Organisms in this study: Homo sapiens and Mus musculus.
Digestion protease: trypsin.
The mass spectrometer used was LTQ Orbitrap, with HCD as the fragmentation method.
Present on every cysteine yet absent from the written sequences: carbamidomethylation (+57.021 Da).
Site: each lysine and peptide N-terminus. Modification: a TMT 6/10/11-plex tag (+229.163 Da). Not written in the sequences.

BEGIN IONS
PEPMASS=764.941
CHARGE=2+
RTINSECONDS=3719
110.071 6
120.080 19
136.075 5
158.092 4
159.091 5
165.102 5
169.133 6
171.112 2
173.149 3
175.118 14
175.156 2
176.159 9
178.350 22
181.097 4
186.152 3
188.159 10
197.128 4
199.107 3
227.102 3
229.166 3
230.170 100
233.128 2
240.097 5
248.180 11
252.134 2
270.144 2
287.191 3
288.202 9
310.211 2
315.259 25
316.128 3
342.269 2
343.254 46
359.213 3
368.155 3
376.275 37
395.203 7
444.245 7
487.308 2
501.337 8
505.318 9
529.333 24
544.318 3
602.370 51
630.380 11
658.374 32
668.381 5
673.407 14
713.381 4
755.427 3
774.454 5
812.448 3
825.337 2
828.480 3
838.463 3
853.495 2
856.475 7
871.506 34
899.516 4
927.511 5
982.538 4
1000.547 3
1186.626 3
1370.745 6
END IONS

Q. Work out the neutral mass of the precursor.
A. 1527.867 Da, calculated as (m/z − 1.00728) × 2.

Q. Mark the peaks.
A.
y1 +K	376.28
y2 +E	505.32
y3 +P	602.37
y4 +A	673.41
y5 +T	774.45
y6 +P	871.51
y7 +E	1000.55
y8 +W	1186.63
b1 +L	343.25
b2 +W	529.33
b3 +E	658.37
b4 +P	755.43
b5 +T	856.48
b6 +A	927.51
y2-H2O	487.31
y6-H2O	853.50
y7-H2O	982.54
b5-H2O	838.46
a1	315.26
a2	501.34
a3	630.38
a5	828.48
a6	899.52
internal-PT-CO	171.11
internal-PT-H2O	181.10
internal-PT	199.11
internal-EP	227.10
internal-PTA-H2O	252.13
internal-PTA	270.14
internal-WE	316.13
Imm-W	159.09
whole tag	230.17

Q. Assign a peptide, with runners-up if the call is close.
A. LWEPTAPEK 99%

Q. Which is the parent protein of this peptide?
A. Testis-expressed protein 264 (TEX264, Q9Y6I9, Homo sapiens), residues 302 to 310.

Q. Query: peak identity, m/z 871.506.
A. m/z 871.506: y6, the last 6 residues (PTAPEK), charge 1+.